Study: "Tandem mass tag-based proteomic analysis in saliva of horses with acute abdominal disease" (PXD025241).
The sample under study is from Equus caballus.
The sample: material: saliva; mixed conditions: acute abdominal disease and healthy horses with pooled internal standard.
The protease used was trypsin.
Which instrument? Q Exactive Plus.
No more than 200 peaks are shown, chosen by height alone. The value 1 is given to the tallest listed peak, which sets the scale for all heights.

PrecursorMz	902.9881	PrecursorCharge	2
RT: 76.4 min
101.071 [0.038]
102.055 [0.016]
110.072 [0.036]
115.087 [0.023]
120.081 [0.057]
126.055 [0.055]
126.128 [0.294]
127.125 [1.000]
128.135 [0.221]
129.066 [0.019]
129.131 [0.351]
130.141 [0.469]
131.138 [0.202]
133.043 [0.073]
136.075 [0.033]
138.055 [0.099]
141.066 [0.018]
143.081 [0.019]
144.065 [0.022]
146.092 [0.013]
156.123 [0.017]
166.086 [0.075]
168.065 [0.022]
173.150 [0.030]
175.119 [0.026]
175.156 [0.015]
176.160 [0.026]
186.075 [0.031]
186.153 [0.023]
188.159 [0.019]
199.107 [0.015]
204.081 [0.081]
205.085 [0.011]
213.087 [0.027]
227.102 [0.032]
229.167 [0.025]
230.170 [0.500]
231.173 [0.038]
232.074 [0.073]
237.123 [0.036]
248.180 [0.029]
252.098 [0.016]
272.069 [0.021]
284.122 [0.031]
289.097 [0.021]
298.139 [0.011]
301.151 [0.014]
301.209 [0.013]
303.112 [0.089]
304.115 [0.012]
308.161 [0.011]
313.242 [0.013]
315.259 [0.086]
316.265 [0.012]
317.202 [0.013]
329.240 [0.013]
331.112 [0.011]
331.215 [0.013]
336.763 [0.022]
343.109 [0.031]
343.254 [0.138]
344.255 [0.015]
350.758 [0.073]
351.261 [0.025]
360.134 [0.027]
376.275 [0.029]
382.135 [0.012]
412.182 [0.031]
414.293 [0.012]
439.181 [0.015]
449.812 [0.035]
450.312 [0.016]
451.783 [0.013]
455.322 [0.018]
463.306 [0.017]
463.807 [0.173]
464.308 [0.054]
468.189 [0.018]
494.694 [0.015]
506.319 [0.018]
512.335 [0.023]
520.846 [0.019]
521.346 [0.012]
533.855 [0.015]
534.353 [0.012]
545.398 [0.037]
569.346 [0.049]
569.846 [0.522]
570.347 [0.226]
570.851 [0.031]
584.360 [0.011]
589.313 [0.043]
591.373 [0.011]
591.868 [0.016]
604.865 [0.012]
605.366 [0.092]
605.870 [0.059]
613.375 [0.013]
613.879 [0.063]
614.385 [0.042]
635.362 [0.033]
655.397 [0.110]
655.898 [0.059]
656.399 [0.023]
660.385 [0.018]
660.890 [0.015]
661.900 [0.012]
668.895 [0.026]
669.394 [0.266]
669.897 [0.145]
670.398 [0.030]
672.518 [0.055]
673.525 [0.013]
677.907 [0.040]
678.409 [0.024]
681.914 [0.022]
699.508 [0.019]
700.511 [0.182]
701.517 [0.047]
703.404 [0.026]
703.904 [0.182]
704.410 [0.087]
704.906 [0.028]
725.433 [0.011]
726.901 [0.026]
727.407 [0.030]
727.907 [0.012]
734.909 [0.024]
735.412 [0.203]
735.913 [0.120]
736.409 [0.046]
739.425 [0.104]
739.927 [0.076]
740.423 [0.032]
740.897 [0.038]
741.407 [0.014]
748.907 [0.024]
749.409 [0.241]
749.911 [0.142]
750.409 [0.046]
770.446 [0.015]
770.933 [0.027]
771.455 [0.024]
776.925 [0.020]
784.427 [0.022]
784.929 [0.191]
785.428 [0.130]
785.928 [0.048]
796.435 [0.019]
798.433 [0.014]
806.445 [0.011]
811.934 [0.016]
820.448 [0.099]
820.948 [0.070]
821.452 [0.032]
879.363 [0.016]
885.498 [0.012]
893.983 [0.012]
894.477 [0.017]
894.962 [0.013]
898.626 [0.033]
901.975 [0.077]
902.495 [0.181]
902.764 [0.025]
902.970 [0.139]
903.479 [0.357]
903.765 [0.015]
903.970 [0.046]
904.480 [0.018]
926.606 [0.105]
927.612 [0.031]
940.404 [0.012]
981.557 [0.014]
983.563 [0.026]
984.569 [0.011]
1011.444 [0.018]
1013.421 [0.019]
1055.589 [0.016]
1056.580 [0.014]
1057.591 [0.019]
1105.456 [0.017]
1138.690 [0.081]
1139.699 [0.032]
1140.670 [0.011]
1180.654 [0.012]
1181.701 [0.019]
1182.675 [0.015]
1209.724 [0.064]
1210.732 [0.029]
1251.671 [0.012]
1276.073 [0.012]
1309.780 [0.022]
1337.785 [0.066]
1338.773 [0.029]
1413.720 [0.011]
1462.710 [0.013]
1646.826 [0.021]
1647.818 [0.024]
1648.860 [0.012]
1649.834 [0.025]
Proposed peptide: [+229.1629]-LK[+229.1629]PEPDAQC[+57.0215]AAF, 0.99
Mods: a TMT 6/10/11-plex tag on the N-terminus, a TMT 6/10/11-plex tag on K2 and carbamidomethylation on C9
Monoisotopic mass: 1803.9595 Da
Error: +1.2 ppm
Cleavages seen: 9 of 11
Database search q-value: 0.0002
Observed mass: 1803.962 Da
Peptide ends: one end was not made by the enzyme
Order not fixed by the main ion series: P3-E4, P5-D6
Assignments: 166.09 is y1 | 237.12 is y2 | 308.16 is y3 | 468.19 is y4 | 879.36 is y8 | 1105.46 is y10 | 1462.71 is y11 | 343.25 is b1 | 700.51 is b2 | 926.61 is b4 | 1138.69 is b6 | 569.85 is b6++ | 1209.72 is b7 | 605.37 is b7++ | 1337.79 is b8 | 669.39 is b8++ | 749.41 is b9++ | 784.93 is b10++ | 820.45 is b11++ | 660.39 is b8-H2O++ | 740.90 is b9-NH3++ | 811.93 is b11-NH3++ | 315.26 is a1 | 672.52 is a2 | 1309.78 is a8 | 893.98 is parent-H2O++ | 894.48 is parent-NH3++ | 115.09 is AA-CO internal | 143.08 is AA internal | 199.11 is PE-CO internal | 204.08 is C[+57.0215]A-CO internal | 213.09 is PD internal | 227.10 is PE internal | 232.07 is C[+57.0215]A internal | 284.12 is PDA internal | 289.10 is QC[+57.0215] internal | 303.11 is C[+57.0215]AA internal | 360.13 is AQC[+57.0215] internal | 412.18 is PDAQ internal | 439.18 is PEPD internal | 584.36 is K[+229.1629]PE internal | 101.07 is Imm-Q | 102.06 is Imm-E | 120.08 is Imm-F | 133.04 is Imm-C(cam) | 230.17 is tag ion | 126.13 is reporter ion | 127.13 is reporter ion | 128.14 is reporter ion | 129.13 is reporter ion | 130.14 is reporter ion | 131.14 is reporter ion | 205.09 is C[+57.0215]A-CO internal 13C | 231.17 is tag ion 13C | 304.12 is C[+57.0215]AA internal 13C | 316.27 is a1 13C | 344.26 is b1 13C | 570.35 is b6++ 13C | 570.85 is b6++ 13C2 | 605.87 is b7++ 13C | 660.89 is b8-H2O++ 13C | 669.90 is b8++ 13C | 670.40 is b8++ 13C2 | 673.53 is a2 13C | 701.52 is b2 13C | 749.91 is b9++ 13C | 750.41 is b9++ 13C2 | 785.43 is b10++ 13C | 785.93 is b10++ 13C2 | 820.95 is b11++ 13C | 821.45 is b11++ 13C2 | 927.61 is b4 13C | 1139.70 is b6 13C | 1210.73 is b7 13C